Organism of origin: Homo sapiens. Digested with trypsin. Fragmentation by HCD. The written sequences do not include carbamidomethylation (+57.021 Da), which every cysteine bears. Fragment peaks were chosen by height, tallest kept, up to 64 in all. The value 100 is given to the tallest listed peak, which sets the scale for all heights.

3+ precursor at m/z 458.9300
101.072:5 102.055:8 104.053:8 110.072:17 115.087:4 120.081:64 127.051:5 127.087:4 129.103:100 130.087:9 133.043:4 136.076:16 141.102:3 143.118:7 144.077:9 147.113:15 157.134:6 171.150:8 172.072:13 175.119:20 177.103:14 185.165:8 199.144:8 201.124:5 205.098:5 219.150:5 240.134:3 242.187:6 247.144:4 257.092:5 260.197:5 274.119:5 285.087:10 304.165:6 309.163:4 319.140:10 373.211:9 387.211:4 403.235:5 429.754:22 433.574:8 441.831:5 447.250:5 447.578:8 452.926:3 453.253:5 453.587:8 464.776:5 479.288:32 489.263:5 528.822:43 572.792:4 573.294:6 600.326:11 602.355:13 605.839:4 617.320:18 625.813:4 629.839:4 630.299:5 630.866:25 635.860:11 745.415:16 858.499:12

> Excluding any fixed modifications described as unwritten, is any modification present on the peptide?
Negative.

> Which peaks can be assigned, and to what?
147.113 y1 +K; 617.320 y5; 309.163 y5^2; 745.415 y6 +K; 373.211 y6^2; 858.499 y7 +L; 429.754 y7^2; 479.288 y8^2 +V; 528.822 y9^2 +V; 602.355 y10^2 +F; 630.866 y11^2 +G; 172.072 b2 +NG; 319.140 b3 +F; 129.103 y1-H2O; 130.087 y1-NH3; 144.077 a2; 452.926 precursor-H2O^3; 453.253 precursor-NH3^3; 171.150 int. VV-CO; 177.103 int. GF-CO; 199.144 int. VV; 205.098 int. GF; 219.150 int. FV-CO; 242.187 int. LK; 247.144 int. FV; 304.165 int. GFV; 403.235 int. GFVV; 120.081 immonium F; 133.043 immonium C(cam); 453.587 precursor-NH3^3+i

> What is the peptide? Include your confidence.
NGFVVLKGRPCK
Match confidence: very high, 99%
Competing matches: -